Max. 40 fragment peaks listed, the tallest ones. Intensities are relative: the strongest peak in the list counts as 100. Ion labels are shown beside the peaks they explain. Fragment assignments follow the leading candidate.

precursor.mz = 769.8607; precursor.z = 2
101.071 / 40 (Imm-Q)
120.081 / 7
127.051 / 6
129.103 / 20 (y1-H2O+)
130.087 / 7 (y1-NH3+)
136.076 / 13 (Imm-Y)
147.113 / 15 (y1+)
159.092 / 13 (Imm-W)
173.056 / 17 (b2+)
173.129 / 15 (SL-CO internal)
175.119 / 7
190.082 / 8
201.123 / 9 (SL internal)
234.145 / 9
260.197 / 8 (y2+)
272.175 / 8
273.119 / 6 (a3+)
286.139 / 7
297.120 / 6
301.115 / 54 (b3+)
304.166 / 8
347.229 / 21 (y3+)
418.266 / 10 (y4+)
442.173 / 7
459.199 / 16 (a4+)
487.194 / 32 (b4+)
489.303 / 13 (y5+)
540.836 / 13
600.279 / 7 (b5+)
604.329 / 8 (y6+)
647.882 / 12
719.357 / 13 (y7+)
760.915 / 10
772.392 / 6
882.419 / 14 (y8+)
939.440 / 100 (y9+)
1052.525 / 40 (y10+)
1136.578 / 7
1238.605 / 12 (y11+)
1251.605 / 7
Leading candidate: GDQWIGYDDAASLK
Confidence: firm, 99%
Chemical formula: C68H99N17O24
Monoisotopic mass: 1537.7049 Da
Precursor error: +1.3 ppm
Matched intensity: 80%
Cleavages seen: 12 of 13
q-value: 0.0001
Protein: Acidic mammalian chitinase-like (LOC116288316, A0A6P8HE76)
Termini: one end was not made by the enzyme
Order not fixed by the main ion series: G1-D2

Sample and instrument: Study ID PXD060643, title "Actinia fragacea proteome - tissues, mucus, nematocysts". Taxon: Actinia fragacea. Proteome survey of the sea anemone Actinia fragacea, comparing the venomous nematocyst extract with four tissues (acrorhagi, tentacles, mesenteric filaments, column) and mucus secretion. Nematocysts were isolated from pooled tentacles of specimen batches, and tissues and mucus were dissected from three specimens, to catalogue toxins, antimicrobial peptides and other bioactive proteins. Conditions of this sample: extract: SDT buffer protein extract, trypsin digest. Protease: trypsin. Fragmentation: HCD; instrument: Q Exactive HF.